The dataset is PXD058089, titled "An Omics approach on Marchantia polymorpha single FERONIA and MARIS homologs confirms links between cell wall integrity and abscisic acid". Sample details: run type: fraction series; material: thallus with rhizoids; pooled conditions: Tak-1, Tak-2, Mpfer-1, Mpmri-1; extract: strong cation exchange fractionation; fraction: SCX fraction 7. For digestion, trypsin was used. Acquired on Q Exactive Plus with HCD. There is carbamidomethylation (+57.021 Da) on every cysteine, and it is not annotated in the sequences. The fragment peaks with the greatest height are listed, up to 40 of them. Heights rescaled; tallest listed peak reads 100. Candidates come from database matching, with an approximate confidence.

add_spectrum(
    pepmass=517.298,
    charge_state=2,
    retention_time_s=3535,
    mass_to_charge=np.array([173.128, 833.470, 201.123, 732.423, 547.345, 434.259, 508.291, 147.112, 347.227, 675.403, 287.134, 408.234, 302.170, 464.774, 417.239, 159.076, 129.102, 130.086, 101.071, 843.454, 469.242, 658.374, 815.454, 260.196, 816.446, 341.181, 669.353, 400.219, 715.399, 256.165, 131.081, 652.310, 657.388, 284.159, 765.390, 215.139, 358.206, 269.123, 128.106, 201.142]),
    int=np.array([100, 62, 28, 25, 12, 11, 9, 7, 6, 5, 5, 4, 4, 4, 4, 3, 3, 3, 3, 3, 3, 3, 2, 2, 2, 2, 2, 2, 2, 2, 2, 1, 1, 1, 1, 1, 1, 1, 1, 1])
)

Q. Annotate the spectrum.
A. y1 (147.112), y2 (260.196), y3 (347.227), y4 (434.259), y5 (547.345), y6 (675.403), y7 (732.423), y8 (833.470), y8(2+) (417.239), b2 (201.123), b3 (302.170), y1-H2O (129.102), y1-NH3 (130.086), y6-H2O (657.388), y6-NH3 (658.374), y7-NH3 (715.399), y7-NH3(2+) (358.206), y8-H2O (815.454), y8-NH3 (816.446), y8-H2O(2+) (408.234), y9-H2O(2+) (464.774), b3-H2O (284.159), b4-H2O (341.181), b5-H2O (469.242), b7-H2O (669.353), a2 (173.128), prec-H2O(2+) (508.291), internal TG-CO (131.081), internal TG (159.076), internal LT (215.139), internal TGQ-H2O (269.123), internal TGQ (287.134), internal LTGQ (400.219), immonium Q (101.071)

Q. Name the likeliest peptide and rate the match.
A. SLTGQLSSLK
Match confidence: 99%
Competing matches: -

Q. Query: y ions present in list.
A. y1, y2, y3, y4, y5, y6, y7 and y8.

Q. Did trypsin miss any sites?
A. Zero missed sites.